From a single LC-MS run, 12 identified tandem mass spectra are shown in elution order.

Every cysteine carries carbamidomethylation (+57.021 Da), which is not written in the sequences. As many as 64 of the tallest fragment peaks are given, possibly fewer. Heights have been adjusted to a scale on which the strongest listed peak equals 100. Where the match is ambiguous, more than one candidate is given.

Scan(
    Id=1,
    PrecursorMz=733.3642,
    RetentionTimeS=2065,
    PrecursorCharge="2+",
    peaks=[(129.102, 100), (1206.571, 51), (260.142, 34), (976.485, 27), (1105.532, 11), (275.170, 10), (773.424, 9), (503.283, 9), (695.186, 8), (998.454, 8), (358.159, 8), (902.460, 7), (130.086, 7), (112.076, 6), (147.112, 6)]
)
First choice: MKTEGTTVDEVQK 0.99
Molecular formula: C60H104N16O24S; Intensity explained: 85%; Neutral mass: 1464.714 Da; Order not fixed by the main ion series: M1-K2, G5-D9, E10-V11
Peak labels:
y1-H2O 129.102
y1-NH3 130.086
y1 147.112
b2 260.142
y2 275.170
y4 503.283
y9 976.485
y10 1105.532
y11 1206.571

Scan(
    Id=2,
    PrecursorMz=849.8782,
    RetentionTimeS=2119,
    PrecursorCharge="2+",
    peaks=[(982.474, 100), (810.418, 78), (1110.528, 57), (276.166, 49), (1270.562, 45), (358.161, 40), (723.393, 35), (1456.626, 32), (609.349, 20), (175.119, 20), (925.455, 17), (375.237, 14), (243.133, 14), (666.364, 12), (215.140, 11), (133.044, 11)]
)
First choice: LEDACQGDSGGPHVTR 0.99
Molecular formula: C67H107N23O27S; Intensity explained: 100%; Neutral mass: 1697.742 Da; Order not fixed by the main ion series: L1-E2, P12-H13
Peak labels:
C(cam) immonium 133.044
y1 175.119
a2 215.140
b2 243.133
y2 276.166
b3 358.161
y3 375.237
y5 609.349
y6 666.364
y7 723.393
y8 810.418
y9 925.455
y10 982.474
y11 1110.528
y12 1270.562
y14 1456.626

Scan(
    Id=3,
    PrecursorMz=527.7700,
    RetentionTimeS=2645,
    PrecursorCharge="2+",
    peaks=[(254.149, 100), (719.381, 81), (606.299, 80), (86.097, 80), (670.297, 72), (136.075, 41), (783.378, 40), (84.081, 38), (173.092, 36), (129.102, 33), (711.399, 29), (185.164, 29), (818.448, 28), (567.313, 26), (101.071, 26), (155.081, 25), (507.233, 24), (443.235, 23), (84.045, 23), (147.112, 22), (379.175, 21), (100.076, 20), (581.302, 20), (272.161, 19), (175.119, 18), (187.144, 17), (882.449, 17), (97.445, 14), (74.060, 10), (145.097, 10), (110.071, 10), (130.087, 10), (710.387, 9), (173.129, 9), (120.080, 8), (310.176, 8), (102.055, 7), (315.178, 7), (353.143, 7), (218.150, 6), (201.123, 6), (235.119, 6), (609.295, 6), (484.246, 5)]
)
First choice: ATVLYQGM[Oxidation]R 0.99
Molecular formula: C45H75N13O14S; Intensity explained: 71%; Neutral mass: 1053.525 Da; Order not fixed by the main ion series: A1-T2, G7-M8
Peak labels:
T immonium 74.060
Q-NH3 immonium 84.045
L/I immonium 86.097
Q immonium 101.071
Y immonium 136.075
a2 145.097
b2-H2O 155.081
b2 173.092
int TV-CO 173.129
y1 175.119
int TV 201.123
b3-H2O 254.149
b3 272.161
y3-CH4SO 315.178
y3 379.175
y4-CH4SO 443.235
y4 507.233
y5-CH4SO 606.299
y5 670.297
y6-CH4SO 719.381
y6 783.378
y7-CH4SO 818.448
y7 882.449

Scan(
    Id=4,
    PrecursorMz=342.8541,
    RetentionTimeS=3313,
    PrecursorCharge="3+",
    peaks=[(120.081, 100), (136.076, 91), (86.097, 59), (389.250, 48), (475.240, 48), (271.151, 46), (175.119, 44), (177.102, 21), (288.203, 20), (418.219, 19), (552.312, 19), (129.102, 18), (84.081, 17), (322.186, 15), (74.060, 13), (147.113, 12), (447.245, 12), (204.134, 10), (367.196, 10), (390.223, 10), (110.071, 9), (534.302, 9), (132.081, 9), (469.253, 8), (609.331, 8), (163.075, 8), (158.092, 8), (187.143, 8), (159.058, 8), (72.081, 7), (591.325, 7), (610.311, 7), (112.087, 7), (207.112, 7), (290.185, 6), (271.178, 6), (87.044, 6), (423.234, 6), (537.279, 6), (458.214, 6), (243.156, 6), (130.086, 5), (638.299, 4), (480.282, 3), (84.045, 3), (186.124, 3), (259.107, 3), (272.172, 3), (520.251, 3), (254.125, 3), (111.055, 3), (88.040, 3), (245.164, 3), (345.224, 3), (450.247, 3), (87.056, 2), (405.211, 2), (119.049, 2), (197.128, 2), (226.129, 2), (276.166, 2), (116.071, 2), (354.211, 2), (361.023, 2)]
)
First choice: RNFGYTLR 0.99
Molecular formula: C46H71N15O12; Intensity explained: 71%; Neutral mass: 1025.540 Da; Order not fixed by the main ion series: R1-N2
Peak labels:
T immonium 74.060
L/I immonium 86.097
N immonium 87.056
R-NH3 immonium 112.087
F immonium 120.081
Y immonium 136.076
y1-NH3 158.092
y1 175.119
y3-H2O(2+) 186.124
a2 243.156
b2-NH3 254.125
b2 271.151
y2-NH3 271.178
y2 288.203
y3 389.250
a3 390.223
b3 418.219
a4 447.245
b4-NH3 458.214
b4 475.240
y4-H2O 534.302
y4 552.312
y5-H2O 591.325
y5 609.331
a5 610.311
b5 638.299

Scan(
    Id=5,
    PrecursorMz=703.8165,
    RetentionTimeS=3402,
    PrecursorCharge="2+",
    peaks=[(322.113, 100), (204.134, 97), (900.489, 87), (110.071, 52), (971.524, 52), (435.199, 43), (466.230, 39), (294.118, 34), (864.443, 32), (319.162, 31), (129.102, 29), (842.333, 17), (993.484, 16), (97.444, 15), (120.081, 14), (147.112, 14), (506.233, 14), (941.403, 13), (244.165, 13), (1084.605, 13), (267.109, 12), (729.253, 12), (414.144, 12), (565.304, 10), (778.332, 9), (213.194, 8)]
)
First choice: M[Oxidation]EHEGEIVFDGK 0.99
Molecular formula: C60H91N15O22S; Intensity explained: 52%; Neutral mass: 1405.618 Da; Order not fixed by the main ion series: M1-H3, G5-E6
Peak labels:
H immonium 110.071
F immonium 120.081
y1-H2O 129.102
y1 147.112
y2 204.134
int EH 267.109
y3 319.162
b3 414.144
y4 466.230
y5 565.304
b6 729.253
b7-CH4SO 778.332
b7 842.333
y8 864.443
b8 941.403
y9 993.484

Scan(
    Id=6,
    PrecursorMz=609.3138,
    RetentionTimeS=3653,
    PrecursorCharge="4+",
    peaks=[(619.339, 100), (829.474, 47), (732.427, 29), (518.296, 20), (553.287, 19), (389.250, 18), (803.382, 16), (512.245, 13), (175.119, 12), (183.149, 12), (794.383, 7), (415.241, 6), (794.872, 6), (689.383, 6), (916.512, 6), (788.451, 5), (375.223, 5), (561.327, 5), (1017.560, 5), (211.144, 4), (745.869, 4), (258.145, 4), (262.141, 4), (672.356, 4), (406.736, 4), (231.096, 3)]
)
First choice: RPEEPPRKDPSSNDPLTETIR 0.90
Molecular formula: C102H168N32O37; Intensity explained: 87%; Neutral mass: 2433.226 Da; Order not fixed by the main ion series: R1-E4, P5-D9, P10-N13, T19-I20
Peak labels:
y1 175.119
int PL-CO 183.149
int PL 211.144
int TE 231.096
y3 389.250
y7(2+) 415.241
b4 512.245
y4 518.296
b9(2+) 553.287
y5 619.339
y6 732.427
b13(2+) 745.869
b14-H2O(2+) 794.383
b14-NH3(2+) 794.872
b14(2+) 803.382
y7 829.474

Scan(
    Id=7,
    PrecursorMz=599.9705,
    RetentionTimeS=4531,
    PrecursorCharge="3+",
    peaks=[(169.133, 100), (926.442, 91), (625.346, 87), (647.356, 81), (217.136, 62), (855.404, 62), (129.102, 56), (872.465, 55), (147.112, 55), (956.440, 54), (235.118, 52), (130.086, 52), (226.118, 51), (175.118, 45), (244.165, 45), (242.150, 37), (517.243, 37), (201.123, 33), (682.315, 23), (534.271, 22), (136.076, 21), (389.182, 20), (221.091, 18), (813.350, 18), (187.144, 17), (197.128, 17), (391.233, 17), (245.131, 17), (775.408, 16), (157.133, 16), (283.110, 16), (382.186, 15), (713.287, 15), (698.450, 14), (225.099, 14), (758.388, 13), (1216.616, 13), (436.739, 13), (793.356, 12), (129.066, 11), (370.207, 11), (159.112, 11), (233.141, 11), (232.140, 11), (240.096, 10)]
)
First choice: LMISHSADAPQIQQMK 0.99
Molecular formula: C76H128N22O24S2; Intensity explained: 55%; Neutral mass: 1796.890 Da; Order not fixed by the main ion series: L1-M2, I3-H5, S6-D8, Q13-M15
Peak labels:
y1-H2O 129.102
y1-NH3 130.086
y1 147.112
int IS 201.123
a2 217.136
int SH 225.099
int PQ 226.118
int QI 242.150
b2 245.131
int QIQ 370.207
y3-NH3 389.182
y7(2+) 436.739
y4-NH3 517.243
y4 534.271
y5 647.356
y6-NH3 758.388
y6 775.408
b8 855.404
y7 872.465
b9 926.442
y11 1216.616

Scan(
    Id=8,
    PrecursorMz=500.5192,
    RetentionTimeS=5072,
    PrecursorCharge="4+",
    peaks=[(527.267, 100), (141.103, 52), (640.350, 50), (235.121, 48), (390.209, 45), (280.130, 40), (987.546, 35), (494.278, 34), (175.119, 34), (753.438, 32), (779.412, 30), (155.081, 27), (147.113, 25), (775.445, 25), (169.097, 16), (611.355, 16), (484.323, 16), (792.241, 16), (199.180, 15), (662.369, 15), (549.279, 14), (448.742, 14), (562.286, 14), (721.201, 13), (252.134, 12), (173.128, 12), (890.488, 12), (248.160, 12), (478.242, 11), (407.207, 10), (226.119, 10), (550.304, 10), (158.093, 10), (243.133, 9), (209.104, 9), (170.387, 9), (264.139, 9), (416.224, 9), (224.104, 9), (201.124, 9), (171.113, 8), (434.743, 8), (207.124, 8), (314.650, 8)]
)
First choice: [Gln->pyro-Glu]-QAPAPTAHAALPHLLHASGR 0.90
Molecular formula: C89H139N29O24; Intensity explained: 61%; Neutral mass: 1998.048 Da; Order not fixed by the main ion series: Q1-P3, P5-L11, A17-G19
Peak labels:
int AP-CO 141.103
a2 155.081
y1-NH3 158.093
int AP 169.097
y1 175.119
int AH 209.104
a3 252.134
y5(2+) 264.139
b3 280.130
y4 390.209
int PTAH 407.207
int PTAHA 478.242
y9(2+) 494.278
y5 527.267
int PTAHAA 549.279
y16(3+) 550.304
y6 640.350
y7 753.438
y8 890.488
y9 987.546

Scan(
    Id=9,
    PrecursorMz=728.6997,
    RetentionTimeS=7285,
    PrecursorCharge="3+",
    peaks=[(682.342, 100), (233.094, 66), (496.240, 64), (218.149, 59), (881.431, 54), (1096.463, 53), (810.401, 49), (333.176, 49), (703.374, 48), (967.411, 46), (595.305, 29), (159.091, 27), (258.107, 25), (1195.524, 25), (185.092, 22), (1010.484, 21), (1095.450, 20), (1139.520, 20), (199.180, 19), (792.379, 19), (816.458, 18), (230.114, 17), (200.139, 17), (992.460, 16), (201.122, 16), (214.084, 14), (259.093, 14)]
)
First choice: AALGYNILTQEEAQSVYDAK 0.99
Molecular formula: C96H150N24O34; Intensity explained: 68%; Neutral mass: 2183.077 Da; Order not fixed by the main ion series: A1-I7, T9-Q10, A19-K20
Peak labels:
y2-H2O 200.139
y2-NH3 201.122
y2 218.149
int TQ 230.114
int QE 258.107
int EE 259.093
y3 333.176
y4 496.240
y5 595.305
y6 682.342
b7 703.374
y7-H2O 792.379
y7 810.401
b8 816.458
y8 881.431
y9-H2O 992.460
y9 1010.484
y10 1139.520

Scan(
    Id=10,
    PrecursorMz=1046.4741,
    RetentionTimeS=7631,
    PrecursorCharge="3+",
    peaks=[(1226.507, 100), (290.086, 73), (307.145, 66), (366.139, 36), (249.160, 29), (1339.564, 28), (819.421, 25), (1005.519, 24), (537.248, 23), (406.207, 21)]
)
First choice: YLDGEKLSVLCQDNYLTQDSEEMVCK 0.90
Molecular formula: C132H209N33O49S3; Intensity explained: 74%; Neutral mass: 3136.400 Da; Order not fixed by the main ion series: Y1-L7, S8-V9, L10-Y15, T17-E22, C25-K26
Peak labels:
a2 249.160
y2 307.145
y3 406.207
y4 537.248
b7 819.421
b9 1005.519
y10 1226.507
y11 1339.564

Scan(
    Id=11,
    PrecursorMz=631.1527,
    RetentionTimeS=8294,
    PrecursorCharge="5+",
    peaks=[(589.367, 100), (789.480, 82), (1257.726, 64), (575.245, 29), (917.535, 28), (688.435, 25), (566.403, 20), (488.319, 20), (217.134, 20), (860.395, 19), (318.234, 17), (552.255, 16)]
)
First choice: LKKPVPFSDYIHPVCLPDKQTVTSLLR 0.90
Molecular formula: C145H235N37O39S; Intensity explained: 77%; Neutral mass: 3150.727 Da; Order not fixed by the main ion series: L1-V5, P6-L16, P17-K19, S24-R27
Peak labels:
y4 488.319
b5 566.403
y5 589.367
y6 688.435
y7 789.480
y8 917.535
y11 1257.726

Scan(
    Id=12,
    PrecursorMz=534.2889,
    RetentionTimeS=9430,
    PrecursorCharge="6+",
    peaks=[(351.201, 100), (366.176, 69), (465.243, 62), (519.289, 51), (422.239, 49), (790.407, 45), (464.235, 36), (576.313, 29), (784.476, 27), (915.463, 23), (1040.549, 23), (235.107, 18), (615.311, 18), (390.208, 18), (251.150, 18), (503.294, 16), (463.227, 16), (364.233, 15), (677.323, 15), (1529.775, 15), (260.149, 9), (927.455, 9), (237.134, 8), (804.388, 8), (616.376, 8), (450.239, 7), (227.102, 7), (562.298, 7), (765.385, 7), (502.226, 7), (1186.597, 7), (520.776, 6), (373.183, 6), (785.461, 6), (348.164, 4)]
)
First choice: DLHVPDLHIPEFQLPHLSHTIEIPAFGK 0.90
Molecular formula: C150H226N38O40; Intensity explained: 78%; Neutral mass: 3199.690 Da; Order not fixed by the main ion series: D1-H3, P10-I23, F26-K28
Peak labels:
int PE 227.102
int HV 237.134
int LH 251.150
y5(2+) 260.149
b3-H2O 348.164
y3 351.201
int LHI 364.233
b3 366.176
int PAFG 373.183
y4 422.239
int PDLH 463.227
b8(2+) 464.235
b4 465.243
int PEFQ 502.226
y5 519.289
b9(2+) 520.776
b5 562.298
int PDLHI 576.313
int PEFQL 615.311
b6 677.323
b7 790.407
b9 1040.549

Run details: Protease for the digest: trypsin. Acquired on Q Exactive Plus.